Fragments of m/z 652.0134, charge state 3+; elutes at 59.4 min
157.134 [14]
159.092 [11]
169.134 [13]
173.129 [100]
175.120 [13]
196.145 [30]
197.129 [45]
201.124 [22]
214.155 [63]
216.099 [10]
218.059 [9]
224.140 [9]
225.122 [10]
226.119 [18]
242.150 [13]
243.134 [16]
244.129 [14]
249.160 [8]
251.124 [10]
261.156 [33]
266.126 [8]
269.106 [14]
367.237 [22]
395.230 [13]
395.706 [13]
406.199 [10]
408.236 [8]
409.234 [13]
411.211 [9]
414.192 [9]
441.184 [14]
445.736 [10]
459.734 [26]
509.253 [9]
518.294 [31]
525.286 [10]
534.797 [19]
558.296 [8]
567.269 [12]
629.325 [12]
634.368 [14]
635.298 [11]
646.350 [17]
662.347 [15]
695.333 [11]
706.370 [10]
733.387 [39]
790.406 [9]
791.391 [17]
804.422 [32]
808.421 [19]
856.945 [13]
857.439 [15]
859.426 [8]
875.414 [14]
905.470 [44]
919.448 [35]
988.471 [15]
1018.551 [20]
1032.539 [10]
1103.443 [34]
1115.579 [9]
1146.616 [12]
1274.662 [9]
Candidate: QIGIMHQQLTASQGSLNK
Match confidence: 0.99
Chemical formula: C82H140N26O27S
Protein's organism: Bombyx mori
Observed mass: 1953.018 Da
Order not shown by the fragments: Q1-I2, G3-M5, G14-L16, N17-K18
Peak assignments: 173.129 int SL-CO; 201.124 int SL; 214.155 a2; 216.099 int SQ; 224.140 b2-H2O; 225.122 b2-NH3; 242.150 b2; 244.129 y2-NH3; 261.156 y2; 266.126 int HQ; 269.106 int MH; 395.230 b4-NH3; 395.706 b7-H2O²⁺; 459.734 b8-H2O²⁺; 518.294 y5; 525.286 b9²⁺; 629.325 y6-NH3; 646.350 y6; 662.347 b6-H2O; 706.370 y13²⁺; 733.387 y7; 790.406 b7-H2O; 791.391 b7-NH3; 804.422 y8; 808.421 b7; 856.945 y16²⁺; 857.439 y16²⁺ isotope; 905.470 y9; 919.448 b8-NH3; 1018.551 y10; 1032.539 b9-NH3; 1146.616 y11; 1274.662 y12

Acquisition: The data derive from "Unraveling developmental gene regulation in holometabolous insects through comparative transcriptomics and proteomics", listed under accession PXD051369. Organism of origin: Bombyx mori. Experimental condition: material: whole animal; time: pupa, day 3 post-pupation; stage: pupa. Digestion of the proteins employed trypsin. Instrument and fragmentation method: Orbitrap Exploris 480, HCD.